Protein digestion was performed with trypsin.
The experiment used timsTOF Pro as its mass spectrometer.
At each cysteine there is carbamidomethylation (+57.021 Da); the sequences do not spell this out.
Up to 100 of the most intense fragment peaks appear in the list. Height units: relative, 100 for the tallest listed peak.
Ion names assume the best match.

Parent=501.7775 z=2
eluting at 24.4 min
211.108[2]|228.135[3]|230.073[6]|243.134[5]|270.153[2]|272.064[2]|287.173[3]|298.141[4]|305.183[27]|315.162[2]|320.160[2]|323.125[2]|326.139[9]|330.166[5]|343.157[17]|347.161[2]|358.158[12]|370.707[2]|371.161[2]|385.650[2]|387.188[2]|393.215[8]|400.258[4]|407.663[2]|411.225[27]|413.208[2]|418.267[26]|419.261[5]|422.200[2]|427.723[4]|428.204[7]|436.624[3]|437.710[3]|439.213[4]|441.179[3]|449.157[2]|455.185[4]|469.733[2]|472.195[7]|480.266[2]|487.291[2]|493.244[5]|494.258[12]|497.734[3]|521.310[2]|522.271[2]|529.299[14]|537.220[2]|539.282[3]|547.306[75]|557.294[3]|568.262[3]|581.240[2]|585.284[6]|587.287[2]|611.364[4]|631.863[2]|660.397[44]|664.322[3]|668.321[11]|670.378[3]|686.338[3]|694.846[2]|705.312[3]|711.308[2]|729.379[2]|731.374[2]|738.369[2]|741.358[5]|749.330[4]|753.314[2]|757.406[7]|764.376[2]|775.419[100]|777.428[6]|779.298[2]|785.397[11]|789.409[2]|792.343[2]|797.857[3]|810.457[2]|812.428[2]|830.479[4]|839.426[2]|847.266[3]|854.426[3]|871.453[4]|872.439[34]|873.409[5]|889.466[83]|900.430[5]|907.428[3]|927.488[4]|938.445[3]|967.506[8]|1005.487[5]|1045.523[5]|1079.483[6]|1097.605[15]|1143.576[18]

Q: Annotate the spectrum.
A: 305.183: y3 +TGK | 418.267: y4 +I | 547.306: y5 +E | 660.397: y6 +I | 775.419: y7 +D | 889.466: y8 +N | 228.135: b2 +LN | 343.157: b3 +D | 585.284: b5 +IE | 287.173: y3-H2O | 400.258: y4-H2O | 529.299: y5-H2O | 757.406: y7-H2O | 871.453: y8-H2O | 872.439: y8-NH3 | 211.108: b2-NH3 | 326.139: b3-NH3 | 439.213: b4-NH3 | 568.262: b5-NH3 | 839.426: b8-NH3 | 315.162: a3 | 557.294: a5 | 243.134: internal IE

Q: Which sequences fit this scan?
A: LNDIEITGK (99%)

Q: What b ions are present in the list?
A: b2, b3 and b5.

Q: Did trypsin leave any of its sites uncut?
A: Missed cleavages: none.

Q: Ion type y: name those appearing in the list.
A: y3, y4, y5, y6, y7 and y8.

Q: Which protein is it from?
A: Protein translocase subunit SecA (secA, A5F9W6), residues 873 to 881.